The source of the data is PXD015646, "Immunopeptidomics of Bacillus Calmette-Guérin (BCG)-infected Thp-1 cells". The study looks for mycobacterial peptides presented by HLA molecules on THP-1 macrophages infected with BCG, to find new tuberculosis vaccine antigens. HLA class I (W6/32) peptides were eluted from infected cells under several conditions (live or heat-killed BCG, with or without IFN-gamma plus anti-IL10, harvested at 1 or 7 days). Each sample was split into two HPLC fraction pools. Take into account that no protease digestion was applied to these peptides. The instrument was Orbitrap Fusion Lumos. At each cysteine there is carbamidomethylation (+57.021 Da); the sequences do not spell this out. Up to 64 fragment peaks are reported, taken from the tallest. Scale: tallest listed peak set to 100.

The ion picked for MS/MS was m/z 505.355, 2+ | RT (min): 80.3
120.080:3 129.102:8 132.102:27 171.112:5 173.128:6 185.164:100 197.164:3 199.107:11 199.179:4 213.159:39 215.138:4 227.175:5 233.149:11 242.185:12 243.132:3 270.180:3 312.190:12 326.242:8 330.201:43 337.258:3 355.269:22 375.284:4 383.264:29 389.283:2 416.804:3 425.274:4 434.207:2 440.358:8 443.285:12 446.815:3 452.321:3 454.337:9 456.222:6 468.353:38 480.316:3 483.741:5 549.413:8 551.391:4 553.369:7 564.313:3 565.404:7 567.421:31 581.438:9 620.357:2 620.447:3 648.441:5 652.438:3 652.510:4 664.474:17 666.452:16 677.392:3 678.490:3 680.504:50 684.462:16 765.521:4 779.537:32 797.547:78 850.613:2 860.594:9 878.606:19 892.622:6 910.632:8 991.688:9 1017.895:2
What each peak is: y1+ at 132.102; y2+ at 233.149; y3+ at 330.201; y4+ at 443.285; y6+ at 684.462; y7+ at 797.547; y8+ at 910.632; b2+ at 213.159; b3+ at 326.242; b4+ at 454.337; b5+ at 567.421; b6+ at 680.504; b7++ at 389.283; b8+ at 878.606; y2-H2O+ at 215.138; y3-H2O+ at 312.190; y4-H2O+ at 425.274; y6-H2O+ at 666.452; y7-H2O+ at 779.537; y8-H2O+ at 892.622; y8-H2O++ at 446.815; b5-H2O+ at 549.413; b8-H2O+ at 860.594; a2+ at 185.164; a6+ at 652.510; a8+ at 850.613; internal PT-CO at 171.112; internal PT at 199.107; internal IL-CO at 199.179; internal IL at 227.175; internal LK at 242.185; internal ILK at 355.269; internal KILP at 452.321; internal ILKI at 468.353
ID: VILKILPTL, secure
Chemical formula: C50H92N10O11; Monoisotopic mass: 1008.6947 Da; Protein match: Interleukin enhancer-binding factor 2 (ILF2, Q12905); Residues: 124-132